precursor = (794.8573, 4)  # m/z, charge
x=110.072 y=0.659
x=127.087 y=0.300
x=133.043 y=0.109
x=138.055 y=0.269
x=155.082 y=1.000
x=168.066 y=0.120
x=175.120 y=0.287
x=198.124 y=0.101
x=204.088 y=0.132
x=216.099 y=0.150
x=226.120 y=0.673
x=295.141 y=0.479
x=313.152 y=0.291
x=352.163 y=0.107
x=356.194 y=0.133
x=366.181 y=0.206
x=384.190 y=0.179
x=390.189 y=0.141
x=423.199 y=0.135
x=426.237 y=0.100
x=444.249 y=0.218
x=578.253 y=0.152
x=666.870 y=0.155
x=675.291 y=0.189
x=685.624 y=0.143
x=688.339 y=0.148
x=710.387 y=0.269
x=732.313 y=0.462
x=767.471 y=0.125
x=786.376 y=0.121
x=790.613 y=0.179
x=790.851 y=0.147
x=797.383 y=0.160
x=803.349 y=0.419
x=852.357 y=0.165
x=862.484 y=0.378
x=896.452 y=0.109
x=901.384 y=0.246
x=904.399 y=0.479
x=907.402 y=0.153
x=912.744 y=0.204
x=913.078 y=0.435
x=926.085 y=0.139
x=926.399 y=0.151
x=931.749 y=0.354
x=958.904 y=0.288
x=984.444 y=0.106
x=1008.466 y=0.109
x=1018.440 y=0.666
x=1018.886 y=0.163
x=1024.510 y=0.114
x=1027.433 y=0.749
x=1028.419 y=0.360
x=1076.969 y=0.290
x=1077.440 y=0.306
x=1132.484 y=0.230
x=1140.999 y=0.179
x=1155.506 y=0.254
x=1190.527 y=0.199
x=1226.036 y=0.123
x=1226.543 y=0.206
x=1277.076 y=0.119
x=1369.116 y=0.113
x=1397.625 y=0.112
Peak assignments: 175.12 = y1 +R; 675.29 = y5; 732.31 = y6 +G; 803.35 = y7 +A; 904.40 = y8 +T; 1018.44 = y9 +N; 1155.51 = y10 +H; 578.25 = y10^2; 901.38 = y15^2; 958.90 = y16^2 +D; 1027.43 = y17^2 +H; 1076.97 = y18^2 +V; 1141.00 = y19^2 +Q; 1190.53 = y20^2 +V; 1226.04 = y21^2 +A; 912.74 = y24^3 +PST; 931.75 = y25^3 +G; 984.44 = y27^3 +SA; 155.08 = b2 +PG; 226.12 = b3 +A; 313.15 = b4 +S; 384.19 = b5 +A; 797.38 = b10; 896.45 = b11 +V; 1024.51 = b12 +Q; 688.34 = b15^2 +VHD; 1132.48 = y19-NH3^2; 295.14 = b4-H2O; 366.18 = b5-H2O; 423.20 = b6-H2O; 127.09 = a2; 198.12 = a3; 356.19 = a5; 216.10 = int NT; 352.16 = int VHD; 110.07 = Imm-H; 133.04 = Imm-C(cam); 913.08 = y24^3 M+1; 1226.54 = y21^2 M+1
Assignment: PGASAGPSTAVQVHDVC(cam)VC(cam)QHNTAGPNC(cam)ER (prob. 99%)
Elemental formula: C127H202N44O46S3 | Calculated mass: 3175.3982 Da | Protein: Laminin subunit beta-3 (LAMB3, Q13751) | Position in protein: 263-292 | Species: Homo sapiens | Neutral mass: 3175.400 Da | Order taken from the database: P1-G2, P7-T9, V16-Q20, P26-E29

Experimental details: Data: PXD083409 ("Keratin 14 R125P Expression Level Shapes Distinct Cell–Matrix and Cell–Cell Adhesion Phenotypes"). Derived from Homo sapiens. Sample details: material: integrin adhesion complexes from keratinocytes; time: 72 h culture; extract: DTBP-crosslinked integrin adhesion complex isolation, in-gel trypsin digestion. The proteins had been digested by trypsin. Source instrument: Q Exactive HF.